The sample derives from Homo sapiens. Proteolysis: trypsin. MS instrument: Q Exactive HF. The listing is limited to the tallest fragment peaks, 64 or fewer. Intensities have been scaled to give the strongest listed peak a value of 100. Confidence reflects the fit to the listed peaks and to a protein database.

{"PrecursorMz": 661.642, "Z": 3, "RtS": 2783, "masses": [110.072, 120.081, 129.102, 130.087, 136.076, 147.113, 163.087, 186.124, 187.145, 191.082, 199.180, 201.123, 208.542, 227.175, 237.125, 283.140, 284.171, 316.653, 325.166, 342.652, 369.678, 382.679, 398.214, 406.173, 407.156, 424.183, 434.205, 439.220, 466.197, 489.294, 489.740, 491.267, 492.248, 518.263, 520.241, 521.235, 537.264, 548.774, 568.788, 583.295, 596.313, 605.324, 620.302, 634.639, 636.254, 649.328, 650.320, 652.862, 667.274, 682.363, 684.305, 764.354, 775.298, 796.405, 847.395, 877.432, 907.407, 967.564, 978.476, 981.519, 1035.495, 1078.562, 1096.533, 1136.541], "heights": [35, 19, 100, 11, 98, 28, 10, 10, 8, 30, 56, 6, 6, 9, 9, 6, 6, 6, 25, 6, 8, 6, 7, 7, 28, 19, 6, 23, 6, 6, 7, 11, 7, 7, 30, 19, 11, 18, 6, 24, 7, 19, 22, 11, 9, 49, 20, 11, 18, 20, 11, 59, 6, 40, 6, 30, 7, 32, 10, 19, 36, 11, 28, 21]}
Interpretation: KGTDIM[+15.9949]YTGTLDC[+57.0215]WRK plus a sodium ion in place of a proton (+21.982 Da), site not determined
ID confidence: highly likely
Source protein: ADP/ATP translocase 2 (SLC25A5, P05141)
Position in protein: 245-260
Protein's organism: Homo sapiens
Measured neutral mass: 1981.904 Da
Peak annotations: y1-18 129.102, immonium Y 136.076, y5 764.354, y4 649.328, y8 1035.495, y6 877.432, b5-17 520.241, y1 147.113, b4-17 407.156, y4^2 325.166, y6^2 439.220, b6-64 620.302, y9 1136.541, y10^2 650.320, b4 424.183, b6-17 667.274, y1-17 130.087, b5 537.264, b6 684.305, y7 978.476, b2 186.124, y8^2 518.263, b4-18 406.173, y7^2 489.740, b8-17^2 466.197, y9^2 568.788, y3 489.294, y5^2 382.679, y4-17^2 316.653, b6^2 342.652